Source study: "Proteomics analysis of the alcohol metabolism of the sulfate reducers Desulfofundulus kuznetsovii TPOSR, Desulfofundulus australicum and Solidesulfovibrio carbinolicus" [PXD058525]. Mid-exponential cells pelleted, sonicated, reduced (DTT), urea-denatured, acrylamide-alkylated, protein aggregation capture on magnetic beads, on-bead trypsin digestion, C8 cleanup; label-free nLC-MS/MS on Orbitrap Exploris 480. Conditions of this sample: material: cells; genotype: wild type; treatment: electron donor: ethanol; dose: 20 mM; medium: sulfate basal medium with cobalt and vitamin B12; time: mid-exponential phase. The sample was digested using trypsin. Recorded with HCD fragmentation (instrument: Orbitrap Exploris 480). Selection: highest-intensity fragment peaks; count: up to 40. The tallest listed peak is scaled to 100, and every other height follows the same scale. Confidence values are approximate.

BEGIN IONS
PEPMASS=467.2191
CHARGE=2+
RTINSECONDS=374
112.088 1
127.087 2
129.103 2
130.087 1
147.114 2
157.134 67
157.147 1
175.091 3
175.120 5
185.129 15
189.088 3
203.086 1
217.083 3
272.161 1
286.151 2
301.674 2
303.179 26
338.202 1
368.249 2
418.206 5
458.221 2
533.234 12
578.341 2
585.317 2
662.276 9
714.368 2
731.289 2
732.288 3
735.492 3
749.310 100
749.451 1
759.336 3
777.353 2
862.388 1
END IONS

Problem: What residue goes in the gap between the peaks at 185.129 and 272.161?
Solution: It works out to 87.032, which fits serine (S) (residue mass 87.032).

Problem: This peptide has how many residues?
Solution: Peptide length = 8 residues.

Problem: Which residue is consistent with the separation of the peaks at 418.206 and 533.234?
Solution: A gap of 115.028 fits aspartate (D), residue mass 115.027.

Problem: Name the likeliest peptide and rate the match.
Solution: AISEDDQR
Probability correct: 99%

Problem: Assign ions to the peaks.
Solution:
mz,ion
112.088,imm R-NH3
157.134,a2
175.120,y1
185.129,b2
189.088,int SE-CO
217.083,int SE
272.161,b3
286.151,y2-NH3
303.179,y2
418.206,y3
533.234,y4
662.276,y5
732.288,y6-NH3
749.310,y6
862.388,y7